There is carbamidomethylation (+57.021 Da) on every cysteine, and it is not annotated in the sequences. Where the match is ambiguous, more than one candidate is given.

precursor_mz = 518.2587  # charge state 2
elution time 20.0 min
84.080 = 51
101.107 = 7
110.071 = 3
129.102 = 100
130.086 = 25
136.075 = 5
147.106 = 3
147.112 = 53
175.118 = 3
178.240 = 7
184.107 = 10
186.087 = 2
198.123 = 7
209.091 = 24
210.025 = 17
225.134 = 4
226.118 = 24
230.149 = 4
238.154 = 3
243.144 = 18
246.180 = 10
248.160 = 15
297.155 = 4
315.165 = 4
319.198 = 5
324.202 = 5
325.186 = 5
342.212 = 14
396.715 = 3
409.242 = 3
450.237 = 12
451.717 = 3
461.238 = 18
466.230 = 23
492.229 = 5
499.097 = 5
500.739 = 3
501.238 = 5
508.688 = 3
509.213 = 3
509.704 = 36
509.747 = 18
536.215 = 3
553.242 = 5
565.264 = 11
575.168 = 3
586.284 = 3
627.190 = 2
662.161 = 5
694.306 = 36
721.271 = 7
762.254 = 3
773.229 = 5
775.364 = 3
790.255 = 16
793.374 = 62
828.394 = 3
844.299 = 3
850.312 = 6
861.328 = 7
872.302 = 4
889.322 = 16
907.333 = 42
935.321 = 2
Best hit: NKVEDMATK
Certainty: secure, 99%
PTMs: none; Molecular formula: C42H74N12O16S; Calculated mass: 1034.5066 Da; Error: -3.7 ppm; Intensity explained: 60%; Bond coverage: 8 of 8; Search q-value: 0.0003; Stretches of unproven order: none
Explained peaks: 84.08 immonium K-NH3; 101.11 immonium K; 129.10 y1-H2O; 130.09 y1-NH3; 147.11 y1; 225.13 b2-H2O; 226.12 b2-NH3; 230.15 y2-H2O; 243.14 b2; 248.16 y2; 319.20 y3; 324.20 b3-H2O; 325.19 b3-NH3; 342.21 b3; 450.24 y4; 461.24 y8++; 509.75 p-NH3++; 565.26 y5; 586.28 b5; 694.31 y6; 775.36 y7-H2O; 793.37 y7

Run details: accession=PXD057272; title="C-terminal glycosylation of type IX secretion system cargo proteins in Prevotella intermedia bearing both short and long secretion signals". The sample is from Prevotella intermedia ATCC 25611 = DSM 20706. Sample details: strain: ATCC 25611; medium: brain-heart infusion and tryptic soy broth with hemin, vitamin K and cysteine; time: 24 h growth. Proteins were proteolysed with trypsin. Which instrument and fragmentation? Orbitrap Fusion Lumos and HCD.